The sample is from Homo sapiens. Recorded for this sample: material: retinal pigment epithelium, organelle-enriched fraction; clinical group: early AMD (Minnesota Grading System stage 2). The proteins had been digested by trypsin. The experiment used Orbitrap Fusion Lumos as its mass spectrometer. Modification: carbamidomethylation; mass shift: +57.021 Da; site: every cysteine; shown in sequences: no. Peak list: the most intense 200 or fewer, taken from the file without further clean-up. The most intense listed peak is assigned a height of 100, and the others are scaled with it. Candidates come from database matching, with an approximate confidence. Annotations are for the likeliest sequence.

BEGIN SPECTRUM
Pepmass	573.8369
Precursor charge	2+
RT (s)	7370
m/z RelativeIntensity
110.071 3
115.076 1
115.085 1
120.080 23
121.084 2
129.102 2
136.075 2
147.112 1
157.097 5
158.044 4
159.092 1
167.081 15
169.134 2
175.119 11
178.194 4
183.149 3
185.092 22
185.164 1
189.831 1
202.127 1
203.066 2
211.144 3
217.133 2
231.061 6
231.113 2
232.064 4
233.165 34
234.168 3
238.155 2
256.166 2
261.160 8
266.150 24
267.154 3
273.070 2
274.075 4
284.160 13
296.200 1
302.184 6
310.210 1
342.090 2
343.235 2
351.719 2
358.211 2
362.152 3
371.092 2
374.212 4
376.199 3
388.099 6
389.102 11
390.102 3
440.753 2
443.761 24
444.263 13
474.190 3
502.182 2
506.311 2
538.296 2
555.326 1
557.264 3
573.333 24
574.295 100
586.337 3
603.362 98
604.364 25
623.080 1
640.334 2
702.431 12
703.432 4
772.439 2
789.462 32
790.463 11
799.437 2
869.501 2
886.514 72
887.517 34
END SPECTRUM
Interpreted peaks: 175.119 y1 +R, 506.311 y4 +LFA, 603.362 y5 +P, 302.184 y5^2, 702.431 y6 +V, 351.719 y6^2, 789.462 y7 +S, 886.514 y8 +P, 443.761 y8^2, 261.160 b2 +LF, 358.211 b3 +P, 376.199 y3-17, 586.337 y5-17, 772.439 y7-17, 233.165 a2, 157.097 int(PS-28), 167.081 int(PS-18), 183.149 int(PL-28), 185.092 int(PS), 211.144 int(PL), 266.150 int(PSV-18), 284.160 int(PSV), 120.080 Imm-F, 121.084 Imm-F 13C, 234.168 a2 13C, 267.154 int(PSV-18) 13C, 444.263 y8^2 13C, 604.364 y5 13C, 703.432 y6 13C, 790.463 y7 13C, 887.517 y8 13C
Best match: LFPSVPLFAR [high]
Elemental formula: C57H87N13O12 | Mass error: -0.4 ppm | Matched intensity: 69% | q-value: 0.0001 | Taxon: Homo sapiens